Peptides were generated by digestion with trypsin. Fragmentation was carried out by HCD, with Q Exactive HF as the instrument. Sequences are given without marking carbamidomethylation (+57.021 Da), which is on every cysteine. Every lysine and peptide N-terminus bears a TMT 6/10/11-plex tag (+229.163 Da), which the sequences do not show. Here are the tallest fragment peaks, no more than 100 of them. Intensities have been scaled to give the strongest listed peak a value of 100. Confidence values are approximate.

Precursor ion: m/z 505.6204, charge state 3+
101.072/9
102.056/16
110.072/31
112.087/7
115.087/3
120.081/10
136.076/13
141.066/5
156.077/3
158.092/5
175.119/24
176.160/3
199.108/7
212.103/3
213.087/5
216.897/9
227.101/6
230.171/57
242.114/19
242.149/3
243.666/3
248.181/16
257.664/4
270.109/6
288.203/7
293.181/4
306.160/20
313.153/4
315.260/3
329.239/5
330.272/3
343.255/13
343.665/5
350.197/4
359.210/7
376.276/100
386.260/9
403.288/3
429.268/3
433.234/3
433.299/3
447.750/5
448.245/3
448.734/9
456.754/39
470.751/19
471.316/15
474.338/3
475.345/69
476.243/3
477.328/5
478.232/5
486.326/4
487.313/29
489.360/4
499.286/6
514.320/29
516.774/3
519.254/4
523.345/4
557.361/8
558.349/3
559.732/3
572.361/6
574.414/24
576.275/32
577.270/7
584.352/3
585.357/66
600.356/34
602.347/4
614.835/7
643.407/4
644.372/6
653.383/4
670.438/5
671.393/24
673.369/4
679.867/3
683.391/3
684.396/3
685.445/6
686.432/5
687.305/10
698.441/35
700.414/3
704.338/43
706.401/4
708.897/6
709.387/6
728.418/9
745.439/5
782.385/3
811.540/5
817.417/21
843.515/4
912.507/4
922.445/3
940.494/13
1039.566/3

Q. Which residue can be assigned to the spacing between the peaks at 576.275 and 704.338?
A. Observed difference: 128.063. Matching residue: glutamine (Q). Residue mass: 128.059.

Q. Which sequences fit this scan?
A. VGQALLQGNTER 0.99

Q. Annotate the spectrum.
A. 175.119 (y1), 519.254 (y4), 576.275 (y5), 704.338 (y6), 817.417 (y7), 329.239 (b1), 386.260 (b2), 514.320 (b3), 585.357 (b4), 698.441 (b5), 158.092 (y1-NH3), 687.305 (y6-NH3), 343.665 (y6-H2O^2), 456.754 (y8-H2O^2), 486.326 (a3), 557.361 (a4), 101.072 (immonium Q), 102.056 (immonium E), 112.087 (immonium R-NH3), 230.171 (intact tag)

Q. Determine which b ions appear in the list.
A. b1, b2, b3, b4 and b5.

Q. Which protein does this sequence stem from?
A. Protein tyrosine phosphatase SH-PTP2 (Q62987), residues 99 to 110.

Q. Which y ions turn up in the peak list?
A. y1, y4, y5, y6 and y7.